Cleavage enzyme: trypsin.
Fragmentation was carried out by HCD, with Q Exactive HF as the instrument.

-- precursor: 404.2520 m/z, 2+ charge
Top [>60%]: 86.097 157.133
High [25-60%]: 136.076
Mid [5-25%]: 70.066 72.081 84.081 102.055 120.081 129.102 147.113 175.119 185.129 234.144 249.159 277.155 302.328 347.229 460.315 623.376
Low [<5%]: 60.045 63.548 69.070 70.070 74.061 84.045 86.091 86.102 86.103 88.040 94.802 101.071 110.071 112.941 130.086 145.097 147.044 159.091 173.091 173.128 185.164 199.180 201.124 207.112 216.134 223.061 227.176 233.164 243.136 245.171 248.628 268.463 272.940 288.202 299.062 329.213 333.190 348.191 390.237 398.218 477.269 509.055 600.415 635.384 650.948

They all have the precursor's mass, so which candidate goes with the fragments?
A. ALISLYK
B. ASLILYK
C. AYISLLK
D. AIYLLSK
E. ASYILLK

AIYLLSK, option D.

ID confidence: confident
Explained peaks:
mz,ion
147.113,y1
234.144,y2
347.229,y3
460.315,y4
623.376,y5
185.129,b2
348.191,b3
129.102,y1-H2O
130.086,y1-NH3
216.134,y2-H2O
157.133,a2
173.128,int LS-CO
199.180,int LL-CO
201.124,int LS
227.176,int LL
249.159,int IY-CO
277.155,int IY
390.237,int IYL
477.269,int YLLS
60.045,imm. S
84.081,imm. K-NH3
86.097,imm. L/I
136.076,imm. Y